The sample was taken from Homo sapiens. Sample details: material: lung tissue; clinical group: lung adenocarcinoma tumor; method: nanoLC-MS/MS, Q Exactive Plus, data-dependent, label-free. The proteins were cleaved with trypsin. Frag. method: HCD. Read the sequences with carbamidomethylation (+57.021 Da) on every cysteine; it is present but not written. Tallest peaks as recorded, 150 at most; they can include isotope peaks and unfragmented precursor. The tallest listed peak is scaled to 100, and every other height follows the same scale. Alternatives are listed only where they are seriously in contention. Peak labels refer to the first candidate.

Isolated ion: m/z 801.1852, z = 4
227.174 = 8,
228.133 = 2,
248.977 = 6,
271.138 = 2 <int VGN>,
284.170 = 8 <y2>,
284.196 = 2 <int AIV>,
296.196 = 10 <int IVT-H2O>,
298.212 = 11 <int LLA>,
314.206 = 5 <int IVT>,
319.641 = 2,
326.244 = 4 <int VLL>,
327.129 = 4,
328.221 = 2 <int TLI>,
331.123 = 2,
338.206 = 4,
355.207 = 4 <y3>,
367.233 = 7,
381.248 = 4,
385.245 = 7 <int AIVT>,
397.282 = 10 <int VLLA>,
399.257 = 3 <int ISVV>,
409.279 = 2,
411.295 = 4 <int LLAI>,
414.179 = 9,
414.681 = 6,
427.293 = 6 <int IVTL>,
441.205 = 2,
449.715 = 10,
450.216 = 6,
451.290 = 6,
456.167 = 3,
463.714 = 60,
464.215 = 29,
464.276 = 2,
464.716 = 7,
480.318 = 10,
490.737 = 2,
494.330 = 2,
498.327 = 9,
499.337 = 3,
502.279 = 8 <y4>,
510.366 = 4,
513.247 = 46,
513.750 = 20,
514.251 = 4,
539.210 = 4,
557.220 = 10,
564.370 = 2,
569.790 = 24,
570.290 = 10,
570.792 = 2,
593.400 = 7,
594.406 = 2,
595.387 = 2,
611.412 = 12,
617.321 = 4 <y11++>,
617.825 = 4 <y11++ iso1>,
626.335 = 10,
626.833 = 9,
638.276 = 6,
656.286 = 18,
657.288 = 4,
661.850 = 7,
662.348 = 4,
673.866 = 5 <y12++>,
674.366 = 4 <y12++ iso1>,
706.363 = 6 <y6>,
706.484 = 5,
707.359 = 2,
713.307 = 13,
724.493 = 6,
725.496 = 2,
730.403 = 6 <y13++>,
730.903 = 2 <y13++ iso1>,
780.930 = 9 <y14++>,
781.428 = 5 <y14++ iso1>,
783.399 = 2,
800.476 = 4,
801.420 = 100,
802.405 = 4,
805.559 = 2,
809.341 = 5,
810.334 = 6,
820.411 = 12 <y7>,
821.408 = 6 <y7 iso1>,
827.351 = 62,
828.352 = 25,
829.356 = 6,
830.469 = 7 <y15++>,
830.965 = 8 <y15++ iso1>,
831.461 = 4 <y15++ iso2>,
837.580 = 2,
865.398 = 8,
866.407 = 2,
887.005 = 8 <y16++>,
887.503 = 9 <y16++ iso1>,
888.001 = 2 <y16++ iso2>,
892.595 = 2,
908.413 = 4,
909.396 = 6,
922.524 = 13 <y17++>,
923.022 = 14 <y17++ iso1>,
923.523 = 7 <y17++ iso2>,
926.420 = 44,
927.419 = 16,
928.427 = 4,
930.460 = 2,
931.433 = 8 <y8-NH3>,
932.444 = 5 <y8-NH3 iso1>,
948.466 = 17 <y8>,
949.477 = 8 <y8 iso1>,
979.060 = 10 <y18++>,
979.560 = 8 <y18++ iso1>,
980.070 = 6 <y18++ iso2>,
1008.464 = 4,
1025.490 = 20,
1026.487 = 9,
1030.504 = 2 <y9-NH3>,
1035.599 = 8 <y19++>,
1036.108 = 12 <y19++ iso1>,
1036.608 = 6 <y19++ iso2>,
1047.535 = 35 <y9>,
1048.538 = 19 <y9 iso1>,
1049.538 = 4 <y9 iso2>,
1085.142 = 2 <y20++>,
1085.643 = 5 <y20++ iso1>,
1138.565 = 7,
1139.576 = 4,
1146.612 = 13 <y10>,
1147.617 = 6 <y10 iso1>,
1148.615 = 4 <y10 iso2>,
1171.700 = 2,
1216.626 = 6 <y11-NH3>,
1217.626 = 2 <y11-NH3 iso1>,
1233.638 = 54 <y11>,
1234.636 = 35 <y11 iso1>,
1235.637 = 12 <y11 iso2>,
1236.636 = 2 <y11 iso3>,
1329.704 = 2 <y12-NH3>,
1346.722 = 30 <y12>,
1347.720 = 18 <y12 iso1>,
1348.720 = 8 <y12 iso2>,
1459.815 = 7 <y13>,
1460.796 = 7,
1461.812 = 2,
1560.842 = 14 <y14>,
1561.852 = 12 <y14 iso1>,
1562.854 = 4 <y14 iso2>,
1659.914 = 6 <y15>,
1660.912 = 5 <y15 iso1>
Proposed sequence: (+43.01)-M(+15.99)DQETVGNVVLLAIVTLISVVQNGFFAHK
ID confidence: very likely, 90%
Modified residues: carbamylation on the N-terminus and oxidation on M1; Theoretical neutral mass: 3200.6904 Da; Bonds covered: 18 of 28; Protein match: Arachidonate 5-lipoxygenase-activating protein (ALOX5AP, P20292)